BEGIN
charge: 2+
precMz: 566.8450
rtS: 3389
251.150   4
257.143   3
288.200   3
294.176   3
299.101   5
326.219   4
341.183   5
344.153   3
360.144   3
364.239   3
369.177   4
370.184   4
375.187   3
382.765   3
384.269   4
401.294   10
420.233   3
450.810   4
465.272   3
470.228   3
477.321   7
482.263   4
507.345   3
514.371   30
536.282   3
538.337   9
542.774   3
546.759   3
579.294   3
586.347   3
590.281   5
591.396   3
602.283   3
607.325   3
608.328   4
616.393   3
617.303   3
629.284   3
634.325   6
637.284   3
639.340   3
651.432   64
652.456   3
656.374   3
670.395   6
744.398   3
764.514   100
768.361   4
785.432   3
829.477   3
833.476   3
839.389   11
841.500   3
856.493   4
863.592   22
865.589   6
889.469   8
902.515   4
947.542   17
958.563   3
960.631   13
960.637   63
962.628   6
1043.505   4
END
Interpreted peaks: 764.514 is y6, 651.432 is y5, 960.637 is y8, 514.371 is y4, 863.592 is y7, 401.294 is y3, 538.337 is y9++, 477.321 is internal LHII, 341.183 is a4, 482.263 is b5, 326.219 is y5++, 369.177 is b4, 251.150 is internal LH, 288.200 is y2, 382.765 is y6++, 958.563 is b9
Proposed peptide: GDPVLHIILR
Certainty: very high
Formula: C52H89N15O13 | Calculated monoisotopic mass: 1131.6764 Da | Cleavages seen: 9 of 9 | Measured neutral mass: 1131.675 Da | Order taken from the database: none

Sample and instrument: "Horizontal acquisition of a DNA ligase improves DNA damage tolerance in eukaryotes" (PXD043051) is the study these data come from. Organism: Adineta vaga. Protease: trypsin. The instrument was timsTOF Pro.